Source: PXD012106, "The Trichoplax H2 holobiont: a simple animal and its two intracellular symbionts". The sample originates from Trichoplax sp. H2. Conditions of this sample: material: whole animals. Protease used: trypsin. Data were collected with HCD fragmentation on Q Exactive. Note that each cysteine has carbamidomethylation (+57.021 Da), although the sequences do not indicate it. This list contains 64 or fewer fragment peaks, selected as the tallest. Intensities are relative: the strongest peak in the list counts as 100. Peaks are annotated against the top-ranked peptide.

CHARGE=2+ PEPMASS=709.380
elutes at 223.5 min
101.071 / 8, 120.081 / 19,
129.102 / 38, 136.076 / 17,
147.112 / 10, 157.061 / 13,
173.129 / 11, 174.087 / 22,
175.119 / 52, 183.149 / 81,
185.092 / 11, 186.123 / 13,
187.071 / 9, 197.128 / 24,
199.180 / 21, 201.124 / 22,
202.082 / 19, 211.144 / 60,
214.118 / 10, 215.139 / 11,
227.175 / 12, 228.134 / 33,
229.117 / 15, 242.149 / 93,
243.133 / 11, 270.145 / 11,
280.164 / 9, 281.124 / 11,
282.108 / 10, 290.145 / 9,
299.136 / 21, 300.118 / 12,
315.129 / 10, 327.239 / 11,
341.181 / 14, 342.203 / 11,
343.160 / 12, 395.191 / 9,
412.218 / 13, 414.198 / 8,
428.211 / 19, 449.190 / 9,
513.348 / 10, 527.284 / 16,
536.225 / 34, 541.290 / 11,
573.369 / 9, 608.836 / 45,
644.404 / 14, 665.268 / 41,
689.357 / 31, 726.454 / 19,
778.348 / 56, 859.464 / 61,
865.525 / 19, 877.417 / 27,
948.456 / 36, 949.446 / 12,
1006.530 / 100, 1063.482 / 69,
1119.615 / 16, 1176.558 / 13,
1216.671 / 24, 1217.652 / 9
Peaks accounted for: 175.119 [y1], 290.145 [y2], 689.357 [y6], 859.464 [y8], 1006.530 [y9], 1119.615 [y10], 1216.671 [y11], 608.836 [y11^2+], 202.082 [b2], 299.136 [b3], 412.218 [b4], 281.124 [b3-H2O], 282.108 [b3-NH3], 395.191 [b4-NH3], 174.087 [a2], 120.081 [immonium F]
Best hit: NSPLFGINTAIDR
Confidence in the match: highly likely
Calculated mass: 1416.7361 Da
Explained intensity: 31%
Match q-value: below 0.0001
Precursor neutral mass: 1416.745 Da
Order not shown by the fragments: N1-S2, G6-I7, N8-I11
Looks chimeric with: GALIDAVLESCNR/2 at m/z 709.36, with 242.149 [b3], 449.190 [y3], 536.225 [y4], 665.268 [y5], 778.348 [y6], 877.417 [y7], 948.456 [y8], 1063.482 [y9]